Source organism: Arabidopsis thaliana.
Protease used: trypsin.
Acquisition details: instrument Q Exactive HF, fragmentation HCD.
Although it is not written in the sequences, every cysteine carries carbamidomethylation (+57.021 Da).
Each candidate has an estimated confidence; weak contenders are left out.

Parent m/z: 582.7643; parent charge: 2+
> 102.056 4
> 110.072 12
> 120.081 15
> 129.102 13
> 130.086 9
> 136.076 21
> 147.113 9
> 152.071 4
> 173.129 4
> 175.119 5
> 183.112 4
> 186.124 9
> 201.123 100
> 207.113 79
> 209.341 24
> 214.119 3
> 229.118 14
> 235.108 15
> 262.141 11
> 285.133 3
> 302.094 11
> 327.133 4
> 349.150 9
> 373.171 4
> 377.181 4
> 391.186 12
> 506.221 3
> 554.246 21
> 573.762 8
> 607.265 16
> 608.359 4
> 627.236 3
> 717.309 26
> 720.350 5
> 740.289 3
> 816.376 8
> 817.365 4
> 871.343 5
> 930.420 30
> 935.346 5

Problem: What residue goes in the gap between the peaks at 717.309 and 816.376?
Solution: A residue mass of 99.068, that of valine (V), matches the observed gap of 99.067.

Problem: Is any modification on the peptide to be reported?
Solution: No modification to report.

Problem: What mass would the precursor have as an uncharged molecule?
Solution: The m/z less the proton mass (1.00728), all multiplied by 2, is 1163.514 Da.

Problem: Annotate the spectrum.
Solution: 102.056 E immonium, 120.081 F immonium, 129.102 y(1)-18, 130.086 y(1)-17, 136.076 Y immonium, 147.113 y(1), 186.124 internal-NV-28, 207.113 a(2), 214.119 internal-NV, 235.108 b(2), 262.141 y(2), 327.133 internal-YY, 349.150 b(3), 373.171 y(3)-18, 377.181 internal-NVY, 391.186 y(3), 554.246 y(4), 573.762 precursor-18^2, 717.309 y(5), 816.376 y(6), 930.420 y(7)

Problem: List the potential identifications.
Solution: SFNVYYEDK
Probability: 0.99

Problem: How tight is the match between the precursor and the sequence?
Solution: Computed m/z 582.7640, giving +0.5 ppm error.